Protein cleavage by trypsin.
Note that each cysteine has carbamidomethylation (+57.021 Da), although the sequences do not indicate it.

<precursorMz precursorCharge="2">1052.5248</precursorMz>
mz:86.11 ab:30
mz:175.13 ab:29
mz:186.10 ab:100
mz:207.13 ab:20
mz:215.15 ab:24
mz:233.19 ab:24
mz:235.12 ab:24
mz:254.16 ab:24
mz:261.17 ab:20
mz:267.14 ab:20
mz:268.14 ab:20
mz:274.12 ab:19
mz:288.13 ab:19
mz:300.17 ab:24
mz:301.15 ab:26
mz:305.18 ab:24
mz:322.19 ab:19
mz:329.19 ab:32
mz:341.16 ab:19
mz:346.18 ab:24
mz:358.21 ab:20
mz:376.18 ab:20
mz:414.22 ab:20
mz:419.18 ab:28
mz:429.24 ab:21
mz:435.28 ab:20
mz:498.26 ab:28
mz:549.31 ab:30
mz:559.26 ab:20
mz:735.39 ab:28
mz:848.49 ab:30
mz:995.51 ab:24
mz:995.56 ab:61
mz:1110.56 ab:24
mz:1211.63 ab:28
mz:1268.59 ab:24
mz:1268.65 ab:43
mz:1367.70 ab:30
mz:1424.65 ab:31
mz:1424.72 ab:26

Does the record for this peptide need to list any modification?
None to report.

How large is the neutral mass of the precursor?
A neutral mass of 2103.035 Da follows from (m/z − 1.00728) × 2.

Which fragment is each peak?
322.19 [y2] | 435.28 [y3] | 549.31 [y4] | 735.39 [y5] | 848.49 [y6] | 995.56 [y7] | 1110.56 [y8] | 1211.63 [y9] | 1268.65 [y10] | 1367.70 [y11] | 1424.72 [y12] | 414.22 [internal LWN]

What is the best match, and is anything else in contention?
ANIFAYGVGTDFLWNLFR, 0.99